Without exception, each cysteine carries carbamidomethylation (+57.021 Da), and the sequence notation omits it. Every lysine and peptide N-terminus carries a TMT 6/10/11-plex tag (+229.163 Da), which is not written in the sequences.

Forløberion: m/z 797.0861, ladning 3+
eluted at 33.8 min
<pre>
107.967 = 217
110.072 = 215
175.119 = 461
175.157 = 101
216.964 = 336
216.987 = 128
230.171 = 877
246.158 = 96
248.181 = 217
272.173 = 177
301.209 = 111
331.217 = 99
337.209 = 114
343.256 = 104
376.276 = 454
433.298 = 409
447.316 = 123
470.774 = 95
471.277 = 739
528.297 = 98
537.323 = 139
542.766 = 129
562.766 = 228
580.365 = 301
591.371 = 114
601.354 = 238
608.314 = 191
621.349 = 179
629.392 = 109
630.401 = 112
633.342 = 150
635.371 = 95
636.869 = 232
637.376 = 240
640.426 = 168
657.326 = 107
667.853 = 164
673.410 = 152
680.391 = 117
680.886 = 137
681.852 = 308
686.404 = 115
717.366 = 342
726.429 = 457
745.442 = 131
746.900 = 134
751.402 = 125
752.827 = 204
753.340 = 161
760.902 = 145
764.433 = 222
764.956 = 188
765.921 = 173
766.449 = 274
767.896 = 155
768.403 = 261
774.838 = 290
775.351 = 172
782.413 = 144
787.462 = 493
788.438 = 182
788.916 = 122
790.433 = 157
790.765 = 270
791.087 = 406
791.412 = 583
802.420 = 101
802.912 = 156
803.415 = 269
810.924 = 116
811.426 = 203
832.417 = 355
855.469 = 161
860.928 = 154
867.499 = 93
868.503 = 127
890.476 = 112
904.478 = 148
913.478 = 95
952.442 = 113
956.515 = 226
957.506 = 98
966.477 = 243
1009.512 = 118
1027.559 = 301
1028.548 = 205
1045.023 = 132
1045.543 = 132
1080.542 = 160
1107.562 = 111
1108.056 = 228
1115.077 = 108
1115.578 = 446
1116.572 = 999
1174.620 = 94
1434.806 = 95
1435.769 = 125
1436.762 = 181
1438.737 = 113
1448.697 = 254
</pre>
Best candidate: AAD(-18.01)KDNCFATEGPNLVAR, 45% / AADKD(-18.01)NCFATEGPNLVAR, 45%
Same sequence; the site is what is uncertain.
Observed mass: 2388.236 Da
Labelled peaks (best match):
175.119,y1
230.171,intact tag
246.158,y2
301.209,b1
471.277,b5^2+
528.297,b6^2+
608.314,b7^2+
681.852,b8^2+
717.366,b9^2+
726.429,y7
767.896,b10^2+
768.403,b10^2+ isotope
791.087,prec-H2O^3+
791.412,prec-NH3^3+
832.417,b11^2+
855.469,y8
860.928,b12^2+
956.515,y9
966.477,b14^2+
1009.512,y16^2+
1027.559,y10
1045.023,y17^2+
1108.056,b17^2+
1174.620,y11
1448.697,y13

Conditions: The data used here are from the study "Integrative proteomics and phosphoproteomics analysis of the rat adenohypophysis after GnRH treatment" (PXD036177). The specimen is from Rattus norvegicus. Sample conditions: material: adenohypophysis; multiplexed conditions: negative control and GnRH (gonadorelin) treated. Cleavage enzyme: trypsin. Instrument: Q Exactive HF (fragmentation by HCD).